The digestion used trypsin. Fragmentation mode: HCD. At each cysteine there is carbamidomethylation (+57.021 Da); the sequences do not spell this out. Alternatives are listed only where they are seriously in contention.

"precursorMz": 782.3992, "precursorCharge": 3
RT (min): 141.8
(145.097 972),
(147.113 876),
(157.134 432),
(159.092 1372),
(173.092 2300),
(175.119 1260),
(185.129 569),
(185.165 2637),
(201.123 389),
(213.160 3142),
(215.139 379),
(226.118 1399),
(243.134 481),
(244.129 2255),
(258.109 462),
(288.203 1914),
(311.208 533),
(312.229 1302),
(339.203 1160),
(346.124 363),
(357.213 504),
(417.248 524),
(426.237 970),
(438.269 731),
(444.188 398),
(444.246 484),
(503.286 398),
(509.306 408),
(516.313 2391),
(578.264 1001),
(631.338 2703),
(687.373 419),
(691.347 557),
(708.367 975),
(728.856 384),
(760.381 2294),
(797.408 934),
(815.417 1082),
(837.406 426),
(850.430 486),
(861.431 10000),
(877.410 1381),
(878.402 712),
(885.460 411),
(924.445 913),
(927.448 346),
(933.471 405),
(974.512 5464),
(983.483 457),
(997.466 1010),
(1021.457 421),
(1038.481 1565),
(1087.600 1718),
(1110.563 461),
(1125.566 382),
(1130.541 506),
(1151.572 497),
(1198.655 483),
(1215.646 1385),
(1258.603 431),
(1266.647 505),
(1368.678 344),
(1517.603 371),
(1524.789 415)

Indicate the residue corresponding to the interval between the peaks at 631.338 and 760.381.
The step is 129.043; glutamate (E) has residue mass 129.043 and matches it.

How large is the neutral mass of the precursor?
The m/z less the proton mass (1.00728), all multiplied by 3, is 2344.176 Da.

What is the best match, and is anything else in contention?
TAALSIEEWEQLITEDVEIR (confidence 0.99)

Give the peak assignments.
| m/z | ion |
|---|---|
| 145.097 | a2 |
| 157.134 | int. AL-CO |
| 159.092 | W immonium |
| 173.092 | b2 |
| 175.119 | y1 |
| 185.129 | int. AL |
| 201.123 | int. LS |
| 215.139 | int. IT |
| 226.118 | b3-H2O |
| 243.134 | int. IE |
| 244.129 | b3 |
| 258.109 | int. EQ |
| 288.203 | y2 |
| 339.203 | b4-H2O |
| 346.124 | int. TED |
| 357.213 | b4 |
| 417.248 | y3 |
| 426.237 | b5-H2O |
| 444.188 | int. WEQ |
| 444.246 | b5 |
| 516.313 | y4 |
| 631.338 | y5 |
| 760.381 | y6 |
| 797.408 | b8-H2O |
| 815.417 | b8 |
| 861.431 | y7 |
| 974.512 | y8 |
| 983.483 | b9-H2O |
| 1087.600 | y9 |
| 1130.541 | b10 |
| 1215.646 | y10 |
| 1258.603 | b11 |
Probable co-eluting peptide: LVVAPGALVGSIGVIM(ox)EFANIEK (3+), giving y1 147.113, b2 213.160, b3 312.229, y4 503.286, y7 850.430, y8 997.466, y11 1266.647